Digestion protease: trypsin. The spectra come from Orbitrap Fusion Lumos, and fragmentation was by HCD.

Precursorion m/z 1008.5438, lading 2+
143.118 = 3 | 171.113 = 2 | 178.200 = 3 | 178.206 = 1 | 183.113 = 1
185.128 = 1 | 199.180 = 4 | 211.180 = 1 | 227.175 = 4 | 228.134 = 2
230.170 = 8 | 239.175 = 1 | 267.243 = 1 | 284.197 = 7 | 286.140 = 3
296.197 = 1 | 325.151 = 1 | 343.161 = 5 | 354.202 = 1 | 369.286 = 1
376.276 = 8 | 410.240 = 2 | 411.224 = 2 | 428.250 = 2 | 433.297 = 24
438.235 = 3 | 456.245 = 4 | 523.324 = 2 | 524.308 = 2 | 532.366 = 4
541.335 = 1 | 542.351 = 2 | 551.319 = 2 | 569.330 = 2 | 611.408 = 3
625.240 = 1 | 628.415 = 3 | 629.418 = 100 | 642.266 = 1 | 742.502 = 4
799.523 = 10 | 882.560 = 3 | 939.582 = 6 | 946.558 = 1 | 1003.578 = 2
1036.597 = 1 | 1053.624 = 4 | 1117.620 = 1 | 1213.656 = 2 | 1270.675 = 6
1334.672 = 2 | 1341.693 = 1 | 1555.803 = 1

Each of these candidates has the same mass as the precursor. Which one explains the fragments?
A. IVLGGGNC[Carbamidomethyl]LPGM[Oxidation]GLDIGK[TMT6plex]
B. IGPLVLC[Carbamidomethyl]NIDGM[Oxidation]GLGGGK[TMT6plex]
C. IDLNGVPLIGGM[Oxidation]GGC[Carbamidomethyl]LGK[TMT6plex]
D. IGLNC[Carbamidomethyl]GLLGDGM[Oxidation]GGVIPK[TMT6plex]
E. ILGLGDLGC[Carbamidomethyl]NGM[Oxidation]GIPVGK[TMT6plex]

Candidate E: ILGLGDLGC[Carbamidomethyl]NGM[Oxidation]GIPVGK[TMT6plex]. The b and y ions that match come to 2 for A, 3 for B, 3 for C, 7 for D and 13 for E.

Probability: 99%
Peak labels: int LG-CO = 143.118; int LG = 171.113; a2 = 199.180; b2 = 227.175; int GLG = 228.134; whole tag = 230.170; b3 = 284.197; int LGD = 286.140; int GLGD = 343.161; y1 = 376.276; y2 = 433.297; y3 = 532.366; a6 = 541.335; b6-H2O = 551.319; b6 = 569.330; y4-H2O = 611.408; y4 = 629.418; y5 = 742.502; y6 = 799.523; y7-CH4SO = 882.560; y8-CH4SO = 939.582; y7 = 946.558; y8 = 1003.578; y9-CH4SO = 1053.624; y9 = 1117.620; y10-CH4SO = 1213.656; y11-CH4SO = 1270.675; y11 = 1334.672; y14-CH4SO = 1555.803